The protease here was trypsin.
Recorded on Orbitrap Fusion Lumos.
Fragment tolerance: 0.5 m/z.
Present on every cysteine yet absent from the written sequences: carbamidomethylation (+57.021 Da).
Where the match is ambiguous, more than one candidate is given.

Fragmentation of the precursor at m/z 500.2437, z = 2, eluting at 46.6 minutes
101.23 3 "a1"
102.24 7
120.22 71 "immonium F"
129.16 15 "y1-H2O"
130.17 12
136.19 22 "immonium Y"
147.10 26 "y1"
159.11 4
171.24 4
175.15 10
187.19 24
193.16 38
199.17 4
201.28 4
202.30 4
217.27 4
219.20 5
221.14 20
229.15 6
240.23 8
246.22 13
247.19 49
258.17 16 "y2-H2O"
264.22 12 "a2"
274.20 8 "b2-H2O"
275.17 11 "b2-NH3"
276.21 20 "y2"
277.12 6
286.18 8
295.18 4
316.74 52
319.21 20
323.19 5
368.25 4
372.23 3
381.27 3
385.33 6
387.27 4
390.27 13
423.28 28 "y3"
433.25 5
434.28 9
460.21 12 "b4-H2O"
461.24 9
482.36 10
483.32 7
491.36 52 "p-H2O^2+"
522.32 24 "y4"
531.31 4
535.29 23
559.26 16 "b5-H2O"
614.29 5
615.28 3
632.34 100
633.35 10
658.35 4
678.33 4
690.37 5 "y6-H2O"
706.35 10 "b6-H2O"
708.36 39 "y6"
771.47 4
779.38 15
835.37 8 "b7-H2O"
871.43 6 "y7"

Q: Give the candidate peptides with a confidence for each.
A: QYGEVFEK
Estimated confidence: very strong

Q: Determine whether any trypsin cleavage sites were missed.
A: None were missed.

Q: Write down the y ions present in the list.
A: y1, y2, y3, y4, y6 and y7.